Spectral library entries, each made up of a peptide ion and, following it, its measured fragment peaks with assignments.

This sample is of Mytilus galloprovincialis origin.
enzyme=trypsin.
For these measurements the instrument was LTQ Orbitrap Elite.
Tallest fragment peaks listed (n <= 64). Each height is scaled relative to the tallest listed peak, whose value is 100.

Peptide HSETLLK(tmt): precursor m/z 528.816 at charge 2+
- 110.071 ... 100 H immonium
- 133.043 ... 2
- 136.076 ... 6
- 143.082 ... 2
- 152.082 ... 8
- 154.049 ... 3
- 156.077 ... 2
- 171.077 ... 2
- 175.119 ... 8
- 179.093 ... 4
- 180.077 ... 6
- 186.153 ... 2
- 187.144 ... 2
- 188.160 ... 2
- 189.087 ... 2 internal SE-28
- 195.088 ... 2
- 197.103 ... 13 a2
- 207.088 ... 4 b2-18
- 213.087 ... 2
- 217.082 ... 6 internal SE
- 225.098 ... 25 b2
- 230.170 ... 32 intact tag
- 235.075 ... 2
- 253.242 ... 20
- 253.254 ... 24
- 255.248 ... 26
- 257.255 ... 22
- 257.268 ... 24
- 259.139 ... 2
- 259.262 ... 28
- 259.274 ... 22
- 276.167 ... 5
- 290.081 ... 2
- 300.120 ... 5 internal SET-18
- 306.119 ... 9
- 315.177 ... 3
- 318.132 ... 5 internal SET
- 336.131 ... 3 b3-18
- 354.142 ... 2 b3
- 359.214 ... 2
- 365.239 ... 3
- 376.276 ... 21 y1
- 393.234 ... 3
- 413.204 ... 2
- 415.177 ... 3
- 437.178 ... 4 b4-18
- 445.769 ... 2
- 447.313 ... 2
- 455.189 ... 3 b4
- 489.360 ... 17 y2
- 492.303 ... 3
- 548.362 ... 3
- 561.323 ... 2
- 602.445 ... 10 y3
- 645.414 ... 3
- 652.333 ... 2
- 703.491 ... 11 y4
- 814.523 ... 2 y5-18
- 822.388 ... 2
- 832.536 ... 7 y5
- 899.407 ... 5
- 901.418 ... 5
- 919.568 ... 13 y6
- 1056.530 ... 2
Confidence: 0.99